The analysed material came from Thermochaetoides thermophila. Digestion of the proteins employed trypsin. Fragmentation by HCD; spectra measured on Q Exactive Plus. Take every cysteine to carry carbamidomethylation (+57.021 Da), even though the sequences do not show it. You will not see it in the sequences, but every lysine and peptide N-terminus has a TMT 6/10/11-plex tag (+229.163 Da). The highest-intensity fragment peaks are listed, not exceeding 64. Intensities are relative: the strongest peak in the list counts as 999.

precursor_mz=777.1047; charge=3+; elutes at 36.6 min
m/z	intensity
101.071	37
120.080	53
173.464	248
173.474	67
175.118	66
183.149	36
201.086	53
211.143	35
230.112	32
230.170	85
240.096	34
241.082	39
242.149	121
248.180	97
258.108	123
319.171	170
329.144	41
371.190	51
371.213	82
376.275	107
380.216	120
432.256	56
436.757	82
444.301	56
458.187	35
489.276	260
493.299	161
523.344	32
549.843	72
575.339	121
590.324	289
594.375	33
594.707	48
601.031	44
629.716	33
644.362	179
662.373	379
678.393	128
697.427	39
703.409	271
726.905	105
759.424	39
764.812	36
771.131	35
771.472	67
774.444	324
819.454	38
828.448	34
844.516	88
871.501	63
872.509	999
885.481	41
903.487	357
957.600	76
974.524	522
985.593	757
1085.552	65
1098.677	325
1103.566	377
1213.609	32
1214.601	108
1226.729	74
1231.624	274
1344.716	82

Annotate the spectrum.
y1 175.118, y3 319.171, y4 432.256, y5 489.276, y6 590.324, y7 703.409, y8 774.444, y9 903.487, y10 974.524, y11 1103.566, y12 1231.624, y13 1344.716, b2 444.301, b3 575.339, b4 662.373, b5 759.424, b6 872.509, b7 985.593, b8 1098.677, b9 1226.729, y9-H2O 885.481, y11-H2O 1085.552, y12-H2O 1213.609, y12-NH3 1214.601, b4-H2O 644.362, a6 844.516, a7 957.600, PL-CO internal 183.149, EA internal 201.086, PL internal 211.143, QE-CO internal 230.112, QE-H2O internal 240.096, LQ internal 242.149, QE internal 258.108, QEA internal 329.144, LQE internal 371.190, QEAE internal 458.187, immonium Q 101.071, whole tag 230.170

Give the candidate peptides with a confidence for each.
TLMSPLLLQEAEALTGIGSR
ID confidence: confident
Other candidates: nothing close

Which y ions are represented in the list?
y1, y3, y4, y5, y6, y7, y8, y9, y10, y11, y12 and y13.

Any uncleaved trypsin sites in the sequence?
No missed cleavages.

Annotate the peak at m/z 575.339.
m/z 575.339 is b3: the first 3 residues (TLM), charge 1+.